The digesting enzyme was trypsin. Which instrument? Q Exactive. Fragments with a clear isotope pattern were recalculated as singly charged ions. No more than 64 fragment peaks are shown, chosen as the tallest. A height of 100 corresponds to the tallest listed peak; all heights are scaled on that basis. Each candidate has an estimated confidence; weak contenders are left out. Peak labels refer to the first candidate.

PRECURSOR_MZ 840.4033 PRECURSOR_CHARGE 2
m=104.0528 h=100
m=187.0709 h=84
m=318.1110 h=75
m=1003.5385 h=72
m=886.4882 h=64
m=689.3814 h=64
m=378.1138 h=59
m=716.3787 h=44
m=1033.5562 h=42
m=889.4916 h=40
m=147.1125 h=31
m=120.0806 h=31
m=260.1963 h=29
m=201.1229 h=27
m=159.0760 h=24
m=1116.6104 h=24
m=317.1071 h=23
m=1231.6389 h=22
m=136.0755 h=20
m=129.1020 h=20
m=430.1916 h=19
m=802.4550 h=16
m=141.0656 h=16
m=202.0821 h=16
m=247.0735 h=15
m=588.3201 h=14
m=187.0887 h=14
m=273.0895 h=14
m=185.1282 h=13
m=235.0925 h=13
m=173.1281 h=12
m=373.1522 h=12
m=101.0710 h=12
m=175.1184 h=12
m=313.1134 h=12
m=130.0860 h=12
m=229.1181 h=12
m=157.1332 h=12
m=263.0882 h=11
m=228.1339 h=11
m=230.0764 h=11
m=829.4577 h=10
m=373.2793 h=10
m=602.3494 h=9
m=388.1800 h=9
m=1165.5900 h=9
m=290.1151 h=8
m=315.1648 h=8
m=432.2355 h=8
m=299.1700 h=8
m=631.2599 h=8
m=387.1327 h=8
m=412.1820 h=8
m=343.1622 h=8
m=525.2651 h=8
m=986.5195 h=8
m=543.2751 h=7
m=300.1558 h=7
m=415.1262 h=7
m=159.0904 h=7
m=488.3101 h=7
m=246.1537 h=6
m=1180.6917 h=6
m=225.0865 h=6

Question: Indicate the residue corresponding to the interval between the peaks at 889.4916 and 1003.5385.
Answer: Taking the difference yields 114.0469, in agreement with asparagine (N), residue mass 114.0429.

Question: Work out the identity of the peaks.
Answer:
immonium M 104.0528
y1-H2O 129.1020
y1-NH3 130.0860
y1 147.1125
a2 159.0760
int(SI-CO) 173.1281
b2 187.0709
int(SI) 201.1229
int(NS) 202.0821
int(IN) 228.1339
int(DI) 229.1181
int(ND) 230.0764
int(MM-CO) 235.0925
int(MD) 247.0735
y2 260.1963
int(MM) 263.0882
a3 290.1151
int(INS) 315.1648
int(SND) 317.1071
b3 318.1110
int(DIN) 343.1622
y3 373.2793
int(MMD) 378.1138
int(DINS) 430.1916
y4 488.3101
y5 602.3494
y6 689.3814
y8 889.4916
y9-NH3 986.5195
y9 1003.5385
y11 1231.6389

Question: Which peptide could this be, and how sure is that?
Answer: {"GEMMDINSISNDILK": 0.99}